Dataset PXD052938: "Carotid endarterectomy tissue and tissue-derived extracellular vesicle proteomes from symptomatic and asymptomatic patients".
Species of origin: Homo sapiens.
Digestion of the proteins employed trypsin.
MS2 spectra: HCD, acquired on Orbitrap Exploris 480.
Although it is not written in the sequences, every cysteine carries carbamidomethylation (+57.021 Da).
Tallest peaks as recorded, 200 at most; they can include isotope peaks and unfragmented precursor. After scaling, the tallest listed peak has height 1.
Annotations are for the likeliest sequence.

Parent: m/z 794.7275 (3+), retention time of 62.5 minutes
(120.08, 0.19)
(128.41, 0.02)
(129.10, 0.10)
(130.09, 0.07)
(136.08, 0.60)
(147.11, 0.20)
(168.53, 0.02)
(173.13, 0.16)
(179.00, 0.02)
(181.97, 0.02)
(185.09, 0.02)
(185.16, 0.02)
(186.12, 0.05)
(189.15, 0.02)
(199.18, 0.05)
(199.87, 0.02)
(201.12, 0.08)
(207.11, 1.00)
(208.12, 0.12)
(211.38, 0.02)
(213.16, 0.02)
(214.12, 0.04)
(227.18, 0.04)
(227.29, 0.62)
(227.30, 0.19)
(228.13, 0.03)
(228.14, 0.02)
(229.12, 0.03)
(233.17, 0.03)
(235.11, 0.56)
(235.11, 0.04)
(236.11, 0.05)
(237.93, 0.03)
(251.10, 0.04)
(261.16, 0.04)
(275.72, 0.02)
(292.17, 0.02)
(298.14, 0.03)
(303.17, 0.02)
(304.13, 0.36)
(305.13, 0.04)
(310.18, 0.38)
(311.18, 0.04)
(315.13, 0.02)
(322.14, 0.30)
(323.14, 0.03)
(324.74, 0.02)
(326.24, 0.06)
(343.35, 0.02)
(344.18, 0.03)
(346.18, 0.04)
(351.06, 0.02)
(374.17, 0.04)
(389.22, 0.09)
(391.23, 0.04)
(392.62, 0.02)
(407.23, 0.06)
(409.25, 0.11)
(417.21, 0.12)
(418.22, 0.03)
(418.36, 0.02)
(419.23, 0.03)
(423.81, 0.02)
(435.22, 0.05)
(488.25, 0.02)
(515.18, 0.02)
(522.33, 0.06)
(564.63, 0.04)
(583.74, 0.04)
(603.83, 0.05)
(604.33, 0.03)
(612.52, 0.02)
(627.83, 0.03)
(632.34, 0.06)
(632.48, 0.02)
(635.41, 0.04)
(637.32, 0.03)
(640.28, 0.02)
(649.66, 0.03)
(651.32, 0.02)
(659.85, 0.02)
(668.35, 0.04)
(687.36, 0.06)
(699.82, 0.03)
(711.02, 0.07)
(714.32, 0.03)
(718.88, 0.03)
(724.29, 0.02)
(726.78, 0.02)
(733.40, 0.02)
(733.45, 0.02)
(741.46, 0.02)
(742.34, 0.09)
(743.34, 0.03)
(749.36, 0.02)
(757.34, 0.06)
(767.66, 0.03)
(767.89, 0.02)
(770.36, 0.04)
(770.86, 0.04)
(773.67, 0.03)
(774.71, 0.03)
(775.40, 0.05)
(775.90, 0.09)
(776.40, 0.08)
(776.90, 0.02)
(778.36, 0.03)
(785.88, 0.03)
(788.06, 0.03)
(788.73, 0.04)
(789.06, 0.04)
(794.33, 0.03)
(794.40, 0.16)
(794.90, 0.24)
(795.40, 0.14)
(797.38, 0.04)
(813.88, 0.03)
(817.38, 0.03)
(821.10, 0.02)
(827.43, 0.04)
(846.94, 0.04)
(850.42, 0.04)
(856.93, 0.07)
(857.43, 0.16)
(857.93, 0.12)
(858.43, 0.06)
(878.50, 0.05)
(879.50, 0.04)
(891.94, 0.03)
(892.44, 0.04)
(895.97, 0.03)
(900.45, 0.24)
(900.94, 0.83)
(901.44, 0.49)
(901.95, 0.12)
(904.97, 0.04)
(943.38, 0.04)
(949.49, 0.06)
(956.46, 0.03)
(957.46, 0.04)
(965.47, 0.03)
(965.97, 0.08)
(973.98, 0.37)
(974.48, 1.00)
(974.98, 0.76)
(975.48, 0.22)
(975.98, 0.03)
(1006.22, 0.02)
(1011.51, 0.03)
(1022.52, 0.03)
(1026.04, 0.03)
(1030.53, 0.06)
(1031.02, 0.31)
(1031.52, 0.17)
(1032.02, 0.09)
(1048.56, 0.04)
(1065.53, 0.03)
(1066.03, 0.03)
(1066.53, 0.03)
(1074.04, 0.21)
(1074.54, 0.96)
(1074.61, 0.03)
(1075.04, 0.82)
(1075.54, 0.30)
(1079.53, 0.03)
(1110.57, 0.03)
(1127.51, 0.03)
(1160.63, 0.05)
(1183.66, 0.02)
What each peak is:
147.11,y1 +K
310.18,y2 +Y
409.25,y3 +V
522.33,y4 +L
635.41,y5 +L
878.50,y7 +NE
603.83,y10²⁺ +GRD
668.35,y11²⁺ +Q(+0.98)
718.88,y12²⁺ +T
775.90,y13²⁺ +N
857.43,y14²⁺ +Y
900.94,y15²⁺ +S
974.48,y16²⁺ +F
1031.02,y17²⁺ +L
1074.54,y18²⁺ +S
235.11,b2 +AY
322.14,b3 +S
435.22,b4 +L
129.10,y1-H2O
130.09,y1-NH3
292.17,y2-H2O
391.23,y3-H2O
891.94,y15-H2O²⁺
892.44,y15-NH3²⁺
965.47,y16-H2O²⁺
965.97,y16-NH3²⁺
1065.53,y18-H2O²⁺
304.13,b3-H2O
417.21,b4-H2O
651.32,b6-H2O
207.11,a2
407.23,a4
788.73,precursor-H2O³⁺
173.13,internal SL-CO
185.16,internal LV-CO
199.18,internal LL-CO
201.12,internal SL
213.16,internal LV
227.18,internal LL
233.17,internal LF-CO
251.10,internal YS
261.16,internal LF
326.24,internal LLV
120.08,imm(F)
136.08,imm(Y)
208.12,a2 M+1
236.11,b2 M+1
305.13,b3-H2O M+1
311.18,y2 M+1
323.14,b3 M+1
418.22,b4-H2O M+1
604.33,y10²⁺ M+1
776.40,y13²⁺ M+1
776.90,y13²⁺ M+2
789.06,precursor-H2O³⁺ M+1
857.93,y14²⁺ M+1
858.43,y14²⁺ M+2
879.50,y7 M+1
901.44,y15²⁺ M+1
901.95,y15²⁺ M+2
974.98,y16²⁺ M+1
975.48,y16²⁺ M+2
975.98,y16²⁺ M+3
1031.52,y17²⁺ M+1
1032.02,y17²⁺ M+2
1066.03,y18-H2O²⁺ M+1
1066.53,y18-H2O²⁺ M+2
1075.04,y18²⁺ M+1
1075.54,y18²⁺ M+2
Sequence: AYSLFSYNTQ(+0.98)GRDNELLVYK, likely, 75%; alternatively AYSLFSYN(+0.98)TQGRDNELLVYK, long shot, 20%
The peaks do not settle the modification site.
Protein match: Serum amyloid P-component (APCS, P02743) | Protein positions: 65-84 | Protein's organism: Homo sapiens